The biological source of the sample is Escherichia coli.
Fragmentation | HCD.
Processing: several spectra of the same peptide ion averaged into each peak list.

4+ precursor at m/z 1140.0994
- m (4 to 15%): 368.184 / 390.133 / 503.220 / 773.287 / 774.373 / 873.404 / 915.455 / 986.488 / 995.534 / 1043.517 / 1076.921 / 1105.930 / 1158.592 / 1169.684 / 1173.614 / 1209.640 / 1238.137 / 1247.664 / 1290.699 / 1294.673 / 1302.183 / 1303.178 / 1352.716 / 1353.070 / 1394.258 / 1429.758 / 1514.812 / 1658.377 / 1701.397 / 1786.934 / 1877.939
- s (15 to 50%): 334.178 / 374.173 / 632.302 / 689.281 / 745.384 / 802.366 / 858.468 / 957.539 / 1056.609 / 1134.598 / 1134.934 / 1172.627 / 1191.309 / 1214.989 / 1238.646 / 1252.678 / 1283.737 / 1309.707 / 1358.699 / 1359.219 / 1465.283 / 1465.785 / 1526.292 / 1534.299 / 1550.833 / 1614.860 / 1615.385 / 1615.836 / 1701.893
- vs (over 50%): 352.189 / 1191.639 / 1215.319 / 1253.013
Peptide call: LMEEEGILAGISSGAAVAAALKLQEDESFTNKNIVVILPSSGER (confidence 99%)
Modifications: none; Elemental formula: C198H330N52O68S; Theoretical neutral mass: 4556.3684 Da; Backbone bonds with an ion: 22 of 43; From protein: Cysteine synthase A (cysK, P0ABK5); Organism: Escherichia coli; Residues the ladder does not order: L1-E3, E5-G6, S12-A16, A20-L21, L23-D26, E27-K32, P39-R44
Peak identities:
m/z 374.173: b3
m/z 390.133: int MEE
m/z 503.220: b4
m/z 632.302: y6
m/z 689.281: b6
m/z 745.384: y7
m/z 774.373: a7
m/z 802.366: b7
m/z 858.468: y8
m/z 915.455: b8
m/z 957.539: y9
m/z 986.488: b9
m/z 995.534: y18^2+
m/z 1043.517: b10
m/z 1056.609: y10
m/z 1134.598: y33^3+
m/z 1134.934: y33^3+ M+1
m/z 1169.684: y11
m/z 1191.309: y35^3+
m/z 1191.639: y35^3+ M+1
m/z 1214.989: y36^3+
m/z 1215.319: y36^3+ M+1
m/z 1238.137: y22^2+
m/z 1238.646: y22^2+ M+1
m/z 1252.678: y37^3+
m/z 1253.013: y37^3+ M+1
m/z 1283.737: y12
m/z 1302.183: y23^2+
m/z 1394.258: y25^2+
m/z 1429.758: y26^2+
m/z 1465.283: y27^2+
m/z 1465.785: y27^2+ M+1
m/z 1514.812: y28^2+
m/z 1701.397: y33^2+
m/z 1701.893: y33^2+ M+1